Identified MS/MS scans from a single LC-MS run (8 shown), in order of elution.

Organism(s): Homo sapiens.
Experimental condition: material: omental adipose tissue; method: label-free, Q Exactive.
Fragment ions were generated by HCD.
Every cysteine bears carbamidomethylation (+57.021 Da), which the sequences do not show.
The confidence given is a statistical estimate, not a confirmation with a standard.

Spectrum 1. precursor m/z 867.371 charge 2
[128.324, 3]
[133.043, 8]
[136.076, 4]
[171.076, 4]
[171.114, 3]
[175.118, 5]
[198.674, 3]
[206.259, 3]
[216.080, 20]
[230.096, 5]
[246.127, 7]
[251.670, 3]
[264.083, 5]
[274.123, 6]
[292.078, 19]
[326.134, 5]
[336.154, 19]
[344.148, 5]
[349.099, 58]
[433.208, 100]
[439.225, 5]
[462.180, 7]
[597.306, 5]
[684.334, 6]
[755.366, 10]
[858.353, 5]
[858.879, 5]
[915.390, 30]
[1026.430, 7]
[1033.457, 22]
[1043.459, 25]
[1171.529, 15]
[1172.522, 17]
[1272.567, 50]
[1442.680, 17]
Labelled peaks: {"175.12": "y1+ +R", "439.23": "y3+ +YT", "597.31": "y5+ +SA", "684.33": "y6+ +S", "755.37": "y7+ +A", "915.39": "y8+ +C", "1043.46": "y9+ +Q", "1171.53": "y10+ +Q", "1272.57": "y11+ +T", "1442.68": "y13+ +GI", "292.08": "b2+ +CM", "349.10": "b3+ +G", "462.18": "b4+ +I", "1026.43": "y9-NH3+", "133.04": "a1+", "264.08": "a2+", "858.35": "prec-H2O++", "171.11": "int(GI)", "336.15": "int(AYT)", "136.08": "imm Y"}
Peptide: CMGITQQCASSAYTR (near certain, 99%)
PTMs: only the fixed ones | Calculated mass: 1732.7331 Da | Stretches of unproven order: C1-M2, S11-A12, Y13-T14

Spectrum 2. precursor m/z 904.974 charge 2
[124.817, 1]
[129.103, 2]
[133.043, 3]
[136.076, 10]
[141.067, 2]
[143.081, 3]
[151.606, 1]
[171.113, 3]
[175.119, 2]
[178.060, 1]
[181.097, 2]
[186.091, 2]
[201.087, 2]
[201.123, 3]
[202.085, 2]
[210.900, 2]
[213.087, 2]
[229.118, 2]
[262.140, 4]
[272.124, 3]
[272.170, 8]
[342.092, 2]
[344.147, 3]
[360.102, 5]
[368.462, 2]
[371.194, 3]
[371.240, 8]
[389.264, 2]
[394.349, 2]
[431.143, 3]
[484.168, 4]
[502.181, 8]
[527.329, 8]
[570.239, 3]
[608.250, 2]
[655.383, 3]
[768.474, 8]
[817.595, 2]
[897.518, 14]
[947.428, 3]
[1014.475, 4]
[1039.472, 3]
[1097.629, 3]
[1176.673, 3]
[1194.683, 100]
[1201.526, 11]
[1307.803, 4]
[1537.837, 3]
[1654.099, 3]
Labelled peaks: {"175.12": "y1+ +R", "272.17": "y2+ +P", "371.24": "y3+ +V", "527.33": "y5+ +GV", "655.38": "y6+ +Q", "768.47": "y7+ +L", "897.52": "y8+ +E", "1097.63": "y10+ +TV", "1194.68": "y11+ +P", "1537.84": "y14+ +DDL", "143.08": "b2+ +AA", "272.12": "b3+ +E", "502.18": "b5+ +DD", "1176.67": "y11-H2O+", "484.17": "b5-H2O+", "201.09": "int(AE)", "201.12": "int(TV)", "229.12": "int(DL)", "342.09": "int(EDD-H2O)", "344.15": "int(DDL)", "360.10": "int(EDD)", "371.19": "int(ELQ)", "431.14": "int(AEDD)"}
Peptide: AAEDDLPTVELQGVVPR (near certain, 99%)
PTMs: none | Calculated mass: 1807.9316 Da | Stretches of unproven order: T8-V9, G13-V14

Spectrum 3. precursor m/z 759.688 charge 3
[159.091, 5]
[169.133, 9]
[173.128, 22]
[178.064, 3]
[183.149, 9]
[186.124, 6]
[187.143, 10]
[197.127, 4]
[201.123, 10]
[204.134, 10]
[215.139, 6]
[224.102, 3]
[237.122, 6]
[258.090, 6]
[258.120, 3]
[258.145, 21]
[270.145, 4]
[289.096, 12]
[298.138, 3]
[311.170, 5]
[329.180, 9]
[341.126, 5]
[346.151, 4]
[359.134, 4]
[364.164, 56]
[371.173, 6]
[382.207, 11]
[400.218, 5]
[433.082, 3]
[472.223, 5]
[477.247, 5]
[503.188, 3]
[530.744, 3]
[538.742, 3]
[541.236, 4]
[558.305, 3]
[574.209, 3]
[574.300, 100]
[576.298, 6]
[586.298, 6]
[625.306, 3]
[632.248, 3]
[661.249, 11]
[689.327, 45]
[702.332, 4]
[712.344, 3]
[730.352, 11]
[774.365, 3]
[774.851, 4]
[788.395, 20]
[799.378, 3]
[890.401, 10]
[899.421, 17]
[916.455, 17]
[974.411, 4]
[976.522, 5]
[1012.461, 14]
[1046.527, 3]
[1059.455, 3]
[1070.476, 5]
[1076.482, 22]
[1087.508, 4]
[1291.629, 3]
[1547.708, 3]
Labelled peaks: {"204.13": "y2+ +GK", "364.16": "y3+ +C", "477.25": "y4+ +I", "574.30": "y5+ +P", "689.33": "y6+ +D", "788.40": "y7+ +V", "916.46": "y8+ +Q", "1076.48": "y9+ +C", "538.74": "y9++", "1547.71": "y13+", "201.12": "b2+ +SL", "258.15": "b3+ +G", "329.18": "b4+ +A", "400.22": "b5+ +A", "586.30": "b6+ +W", "730.35": "b8+ +GS", "186.12": "y2-H2O+", "346.15": "y3-H2O+", "899.42": "y8-NH3+", "1059.46": "y9-NH3+", "311.17": "b4-H2O+", "382.21": "b5-H2O+", "625.31": "b7-H2O+", "712.34": "b8-H2O+", "1070.48": "b11-H2O+", "173.13": "a2+", "558.31": "a6+", "187.14": "int(TL-CO)", "197.13": "int(TL-H2O)", "215.14": "int(TL)", "258.09": "int(PC)", "289.10": "int(CQ)", "341.13": "int(PCT-H2O)", "359.13": "int(PCT)", "371.17": "int(PIC)", "472.22": "int(PCTL)", "503.19": "int(CQVD)", "632.25": "int(PCTLC)", "159.09": "imm W"}
Peptide: SLGAAWGSPCTLCQVDPICGK (near certain, 99%)
PTMs: only the fixed ones | Calculated mass: 2276.0388 Da | Stretches of unproven order: S1-L2, G7-S8, P9-L12, G20-K21

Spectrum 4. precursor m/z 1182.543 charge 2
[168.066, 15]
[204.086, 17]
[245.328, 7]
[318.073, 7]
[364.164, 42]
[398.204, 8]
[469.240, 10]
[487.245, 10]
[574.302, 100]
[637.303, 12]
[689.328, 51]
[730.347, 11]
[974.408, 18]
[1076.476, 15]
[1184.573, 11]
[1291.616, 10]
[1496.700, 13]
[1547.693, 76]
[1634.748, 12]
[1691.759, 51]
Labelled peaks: {"364.16": "y3+ +CGK", "574.30": "y5+ +PI", "689.33": "y6+ +D", "1076.48": "y9+ +CQV", "1547.69": "y13+", "1634.75": "y14+ +S", "1691.76": "y15+ +G", "487.25": "b6+", "730.35": "b8+ +WG", "637.30": "y11-NH3++", "398.20": "b5-H2O+", "469.24": "b6-H2O+"}
Peptide: SSLGAAWGSPCTLCQVDPICGK (very likely, 90%)
PTMs: only the fixed ones | Calculated mass: 2363.0708 Da | Stretches of unproven order: S1-A6, P10-L13, C14-V16, P18-I19, C20-K22

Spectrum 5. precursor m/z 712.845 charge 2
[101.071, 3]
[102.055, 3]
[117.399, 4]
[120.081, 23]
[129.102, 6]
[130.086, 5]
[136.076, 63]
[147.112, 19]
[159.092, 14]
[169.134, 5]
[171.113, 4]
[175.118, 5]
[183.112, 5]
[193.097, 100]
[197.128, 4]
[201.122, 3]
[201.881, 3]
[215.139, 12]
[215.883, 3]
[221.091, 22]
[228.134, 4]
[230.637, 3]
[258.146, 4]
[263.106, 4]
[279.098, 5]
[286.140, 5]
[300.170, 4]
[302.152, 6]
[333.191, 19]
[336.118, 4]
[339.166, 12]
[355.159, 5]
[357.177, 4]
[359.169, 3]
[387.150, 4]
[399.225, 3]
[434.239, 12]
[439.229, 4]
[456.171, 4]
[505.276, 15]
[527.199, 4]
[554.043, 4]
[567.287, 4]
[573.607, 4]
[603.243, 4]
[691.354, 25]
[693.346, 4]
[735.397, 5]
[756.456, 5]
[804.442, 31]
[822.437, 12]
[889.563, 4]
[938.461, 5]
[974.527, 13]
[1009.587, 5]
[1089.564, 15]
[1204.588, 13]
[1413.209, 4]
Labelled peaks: {"147.11": "y1+ +K", "333.19": "y2+ +W", "434.24": "y3+ +T", "505.28": "y4+ +A", "691.35": "y5+ +W", "804.44": "y6+ +I", "1089.56": "y9+ +N(deam)GI", "1204.59": "y10+ +D", "221.09": "b2+ +GY", "336.12": "b3+ +D", "129.10": "y1-H2O+", "130.09": "y1-NH3+", "603.24": "b6-H2O+", "193.10": "a2+", "171.11": "int(GI)", "279.10": "int(YD)", "286.14": "int(N(deam)GI)", "300.17": "int(IW)", "359.17": "int(WAT)", "399.23": "int(N(deam)GII)", "136.08": "imm Y", "159.09": "imm W"}
Peptide: GYDN(deam)GIIWATWK (near certain, 99%)
PTMs: deamidation on N4 | Calculated mass: 1423.6772 Da | Stretches of unproven order: G1-Y2, N4-I6

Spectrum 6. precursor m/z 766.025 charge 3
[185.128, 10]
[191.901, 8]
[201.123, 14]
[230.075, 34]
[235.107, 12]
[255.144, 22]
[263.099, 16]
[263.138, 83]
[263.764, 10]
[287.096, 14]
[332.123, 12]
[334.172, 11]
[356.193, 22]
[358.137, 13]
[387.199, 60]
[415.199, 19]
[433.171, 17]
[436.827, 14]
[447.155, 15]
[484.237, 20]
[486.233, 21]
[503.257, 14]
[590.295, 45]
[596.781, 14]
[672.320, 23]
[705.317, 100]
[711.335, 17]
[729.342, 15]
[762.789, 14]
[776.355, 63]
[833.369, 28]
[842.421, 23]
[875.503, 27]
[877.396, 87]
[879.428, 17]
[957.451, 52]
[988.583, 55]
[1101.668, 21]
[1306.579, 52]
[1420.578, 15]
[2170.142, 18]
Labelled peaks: {"255.14": "y2+ +VH", "356.19": "y3+ +T", "503.26": "y4+ +F", "590.30": "y5+ +S", "705.32": "y6+ +N(deam)", "776.36": "y7+ +A", "877.40": "y8+ +T", "596.78": "y11++ +SDI", "672.32": "b7+", "729.34": "b8+ +G", "842.42": "b9+ +I", "957.45": "b10+ +D", "1306.58": "b13+ +FSD", "711.34": "b8-H2O+", "201.12": "int(TV)", "235.11": "int(FS)", "484.24": "int(PTGID)"}
Peptide: TGLDSPTGIDFSDITAN(deam)SFTVH (near certain, 99%)
PTMs: deamidation on N17 | Calculated mass: 2295.0543 Da | Stretches of unproven order: T1-T7, S12-D13, V21-H22

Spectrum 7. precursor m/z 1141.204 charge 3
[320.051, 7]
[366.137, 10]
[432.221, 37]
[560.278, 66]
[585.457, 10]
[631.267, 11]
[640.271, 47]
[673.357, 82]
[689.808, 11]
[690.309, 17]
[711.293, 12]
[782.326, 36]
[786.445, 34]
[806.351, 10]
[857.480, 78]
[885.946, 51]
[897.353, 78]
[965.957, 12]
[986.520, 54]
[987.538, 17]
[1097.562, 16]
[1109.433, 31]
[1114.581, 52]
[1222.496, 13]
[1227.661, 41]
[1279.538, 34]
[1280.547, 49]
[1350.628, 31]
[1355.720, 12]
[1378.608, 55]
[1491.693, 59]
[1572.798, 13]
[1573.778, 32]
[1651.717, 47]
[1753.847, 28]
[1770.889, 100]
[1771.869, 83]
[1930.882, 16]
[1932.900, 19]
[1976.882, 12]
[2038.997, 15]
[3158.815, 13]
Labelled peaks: {"432.22": "y3+ +QER", "560.28": "y4+ +Q", "673.36": "y5+ +L", "786.45": "y6+ +L", "857.48": "y7+ +A", "986.52": "y8+ +E", "1114.58": "y9+ +Q", "1227.66": "y10+ +L", "1355.72": "y11+ +Q", "1572.80": "y13+ +GC", "1770.89": "y15+ +PT", "885.95": "y15++", "1930.88": "y16+ +C", "965.96": "y16++", "711.29": "b7+", "782.33": "b8+ +A", "897.35": "b9+ +D", "1109.43": "b11+ +PD", "1222.50": "b12+ +L", "1279.54": "b13+ +G", "640.27": "b13++", "1378.61": "b14+ +V", "689.81": "b14++", "1491.69": "b15+ +L", "1651.72": "b16+ +C", "1097.56": "y9-NH3+", "1753.85": "y15-NH3+", "631.27": "b13-H2O++", "690.31": "b14++ isotope", "1280.55": "b13+ isotope"}
Peptide: DAGGCLHADPDLGVLCPTGCQLQEALLQQER (near certain, 99%)
PTMs: only the fixed ones | Calculated mass: 3420.5861 Da | Stretches of unproven order: D1-H7, P10-D11, P17-T18, G19-C20, Q29-R31

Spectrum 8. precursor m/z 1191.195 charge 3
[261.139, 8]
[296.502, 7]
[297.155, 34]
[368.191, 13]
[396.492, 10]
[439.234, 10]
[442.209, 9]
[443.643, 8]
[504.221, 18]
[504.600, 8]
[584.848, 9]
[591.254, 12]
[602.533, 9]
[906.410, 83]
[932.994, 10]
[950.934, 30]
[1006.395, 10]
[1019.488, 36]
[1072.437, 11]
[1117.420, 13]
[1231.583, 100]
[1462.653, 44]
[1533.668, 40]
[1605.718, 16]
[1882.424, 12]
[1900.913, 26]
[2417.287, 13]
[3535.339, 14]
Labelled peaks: {"504.22": "y5+", "591.25": "y6+ +S", "906.41": "y9+ +PAF", "1019.49": "y10+ +L", "1231.58": "y12+ +PD", "1462.65": "y14+ +CA", "1533.67": "y15+ +A", "950.93": "y19++", "1117.42": "b11+", "297.16": "int(PQA)", "368.19": "int(PQAA)", "442.21": "int(PLAC)"}
Peptide: GDQDAGACEVNPLACLPQAAACAPDLPAFSHGGFS (very likely, 90%)
PTMs: only the fixed ones | Calculated mass: 3570.5602 Da | Stretches of unproven order: G1-N11, P12-L16, P17-A20, C22-A23, P24-D25, P27-F29, H31-S35